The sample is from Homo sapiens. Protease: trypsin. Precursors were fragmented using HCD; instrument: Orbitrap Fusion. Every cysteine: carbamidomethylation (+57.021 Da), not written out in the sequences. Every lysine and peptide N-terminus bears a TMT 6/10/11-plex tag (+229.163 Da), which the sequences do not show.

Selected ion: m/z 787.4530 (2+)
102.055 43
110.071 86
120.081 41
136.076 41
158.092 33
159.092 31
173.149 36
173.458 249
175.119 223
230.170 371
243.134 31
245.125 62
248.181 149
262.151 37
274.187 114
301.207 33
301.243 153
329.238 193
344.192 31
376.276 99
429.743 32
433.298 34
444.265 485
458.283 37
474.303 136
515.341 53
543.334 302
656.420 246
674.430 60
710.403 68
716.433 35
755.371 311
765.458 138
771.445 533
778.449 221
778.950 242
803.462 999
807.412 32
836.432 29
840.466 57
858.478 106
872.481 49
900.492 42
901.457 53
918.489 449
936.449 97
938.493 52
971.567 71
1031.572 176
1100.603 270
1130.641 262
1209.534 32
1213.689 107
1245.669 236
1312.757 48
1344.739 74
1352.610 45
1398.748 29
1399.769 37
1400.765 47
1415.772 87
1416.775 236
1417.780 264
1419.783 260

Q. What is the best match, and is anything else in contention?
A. VDVIN[Deamidated]SIEIVSR - 99%

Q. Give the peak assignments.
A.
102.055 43 imm(E)
110.071 86 ?
120.081 41 ?
136.076 41 ?
158.092 33 y1-NH3
159.092 31 ?
173.149 36 ?
173.458 249 ?
175.119 223 y1
230.170 371 whole tag
243.134 31 int IE
245.125 62 y2-NH3
248.181 149 ?
262.151 37 y2
274.187 114 ?
301.207 33 ?
301.243 153 a1
329.238 193 b1
344.192 31 y3-NH3
376.276 99 ?
429.743 32 ?
433.298 34 ?
444.265 485 b2
458.283 37 ?
474.303 136 y4
515.341 53 a3
543.334 302 b3
656.420 246 b4
674.430 60 ?
710.403 68 ?
716.433 35 y6
755.371 311 ?
765.458 138 ?
771.445 533 b5
778.449 221 precursor-H2O(2+)
778.950 242 precursor-H2O(2+) iso1
803.462 999 y7
807.412 32 ?
836.432 29 ?
840.466 57 b6-H2O
858.478 106 b6
872.481 49 ?
900.492 42 ?
901.457 53 y8-NH3
918.489 449 y8
936.449 97 ?
938.493 52 ?
971.567 71 b7
1031.572 176 y9
1100.603 270 b8
1130.641 262 y10
1209.534 32 ?
1213.689 107 b9
1245.669 236 y11
1312.757 48 b10
1344.739 74 ?
1352.610 45 ?
1398.748 29 ?
1399.769 37 ?
1400.765 47 ?
1415.772 87 ?
1416.775 236 ?
1417.780 264 ?
1419.783 260 ?